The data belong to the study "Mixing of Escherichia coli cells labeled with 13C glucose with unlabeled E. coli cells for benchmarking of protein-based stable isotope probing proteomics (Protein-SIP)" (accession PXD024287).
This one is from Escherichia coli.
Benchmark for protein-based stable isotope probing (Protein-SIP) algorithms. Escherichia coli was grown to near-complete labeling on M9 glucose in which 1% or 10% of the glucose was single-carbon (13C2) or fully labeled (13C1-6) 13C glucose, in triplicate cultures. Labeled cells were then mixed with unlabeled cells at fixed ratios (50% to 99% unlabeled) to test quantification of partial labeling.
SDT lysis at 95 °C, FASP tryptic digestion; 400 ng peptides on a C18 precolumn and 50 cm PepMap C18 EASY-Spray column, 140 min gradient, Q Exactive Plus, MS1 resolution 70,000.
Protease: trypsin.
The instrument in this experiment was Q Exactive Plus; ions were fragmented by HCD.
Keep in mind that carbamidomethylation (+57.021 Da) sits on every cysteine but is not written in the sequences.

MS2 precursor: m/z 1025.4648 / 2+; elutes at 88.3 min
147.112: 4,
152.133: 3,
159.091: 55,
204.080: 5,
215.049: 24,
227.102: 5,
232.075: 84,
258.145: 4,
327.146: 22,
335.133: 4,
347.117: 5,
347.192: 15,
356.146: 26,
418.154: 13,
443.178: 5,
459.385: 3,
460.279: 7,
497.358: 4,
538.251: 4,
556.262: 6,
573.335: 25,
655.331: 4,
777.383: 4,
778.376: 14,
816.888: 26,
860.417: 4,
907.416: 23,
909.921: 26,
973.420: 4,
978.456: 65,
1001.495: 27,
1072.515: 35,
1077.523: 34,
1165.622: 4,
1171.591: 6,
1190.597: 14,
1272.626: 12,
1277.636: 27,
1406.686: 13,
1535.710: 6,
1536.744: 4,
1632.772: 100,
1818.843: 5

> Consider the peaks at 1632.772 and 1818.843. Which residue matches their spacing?
The gap equals 186.071 and corresponds to tryptophan (W), which has a residue mass of 186.079.

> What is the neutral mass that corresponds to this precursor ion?
2048.915 Da, i.e. (m/z − 1.00728) × 2.

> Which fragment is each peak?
{"147.11": "y1+", "159.09": "W immonium", "204.08": "a2+", "227.10": "internal PE", "232.08": "b2+", "258.15": "y2-H2O+", "347.12": "internal CW", "347.19": "y3+", "356.15": "internal PEE", "418.15": "b3+", "443.18": "internal PEES", "460.28": "y4+", "556.26": "internal PEESL", "655.33": "internal PEESLV", "778.38": "y7+", "816.89": "y15++", "907.42": "y8+", "909.92": "y16++", "973.42": "b8+", "978.46": "y9+", "1077.52": "y10+", "1190.60": "y11+", "1277.64": "y12+", "1406.69": "y13+", "1535.71": "y14+", "1632.77": "y15+", "1818.84": "y16+"}

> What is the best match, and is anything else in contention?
{"ACWPEESLVAECSALAEK": 0.99}

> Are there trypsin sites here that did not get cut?
Missed cleavages: none.